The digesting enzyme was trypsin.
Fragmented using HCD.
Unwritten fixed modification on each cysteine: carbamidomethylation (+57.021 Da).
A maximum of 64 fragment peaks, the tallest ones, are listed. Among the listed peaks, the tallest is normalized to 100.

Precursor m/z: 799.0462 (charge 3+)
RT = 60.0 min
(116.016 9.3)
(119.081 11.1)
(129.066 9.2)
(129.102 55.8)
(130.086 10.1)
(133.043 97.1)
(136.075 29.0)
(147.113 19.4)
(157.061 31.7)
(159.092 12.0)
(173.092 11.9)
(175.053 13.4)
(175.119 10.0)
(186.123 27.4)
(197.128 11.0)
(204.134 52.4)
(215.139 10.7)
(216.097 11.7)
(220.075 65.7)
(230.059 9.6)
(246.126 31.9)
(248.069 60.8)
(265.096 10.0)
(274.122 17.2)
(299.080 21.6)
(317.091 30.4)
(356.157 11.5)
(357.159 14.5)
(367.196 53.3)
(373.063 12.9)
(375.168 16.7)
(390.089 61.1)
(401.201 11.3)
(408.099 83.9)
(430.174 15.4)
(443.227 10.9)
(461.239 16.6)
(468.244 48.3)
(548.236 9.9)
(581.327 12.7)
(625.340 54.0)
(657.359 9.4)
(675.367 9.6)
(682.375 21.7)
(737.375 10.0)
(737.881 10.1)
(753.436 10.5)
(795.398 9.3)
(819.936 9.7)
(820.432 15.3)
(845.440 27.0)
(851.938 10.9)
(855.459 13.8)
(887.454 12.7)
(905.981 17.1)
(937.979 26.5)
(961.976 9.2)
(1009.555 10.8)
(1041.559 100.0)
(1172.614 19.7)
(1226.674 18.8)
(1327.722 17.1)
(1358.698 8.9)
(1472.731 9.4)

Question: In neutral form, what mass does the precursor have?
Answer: The m/z less the proton mass (1.00728), all multiplied by 3, is 2394.117 Da.

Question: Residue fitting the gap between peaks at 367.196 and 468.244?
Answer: The observed gap, 101.048, agrees with the residue mass of threonine (T), 101.048.

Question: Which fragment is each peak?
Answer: 147.113 = y1 +K; 204.134 = y2 +G; 367.196 = y3 +Y; 468.244 = y4 +T; 581.327 = y5 +L; 682.375 = y6 +T; 845.440 = y7 +Y; 1041.559 = y9 +PV; 1226.674 = y11 +GK; 1327.722 = y12 +T; 737.881 = y13^2 +M[+15.9949]; 795.398 = y14^2 +D; 851.938 = y15^2 +L; 887.454 = y16^2 +A; 937.979 = y17^2 +T; 248.069 = b2 +CS; 408.099 = b3 +C; 129.102 = y1-H2O; 130.086 = y1-NH3; 186.123 = y2-H2O; 819.936 = y15-CH4SO^2; 855.459 = y16-CH4SO^2; 905.981 = y17-CH4SO^2; 230.059 = b2-H2O; 390.089 = b3-H2O; 133.043 = a1; 220.075 = a2; 173.092 = int TA; 197.128 = int PV; 215.139 = int LT; 246.126 = int CL-CO; 274.122 = int CL; 357.159 = int CLT-H2O; 375.168 = int CLT; 401.201 = int TALD; 461.239 = int PVYT; 675.367 = int PVYTLT; 136.075 = imm. Y; 820.432 = y15-CH4SO^2 iso1

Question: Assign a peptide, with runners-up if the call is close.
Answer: CSCLTALDM[+15.9949]TGKPVYTLTYGK
ID confidence: firm
Other contenders: none

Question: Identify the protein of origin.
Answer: Disco-interacting protein 2 homolog B (DIP2B, Q9P265), residues 353 to 373.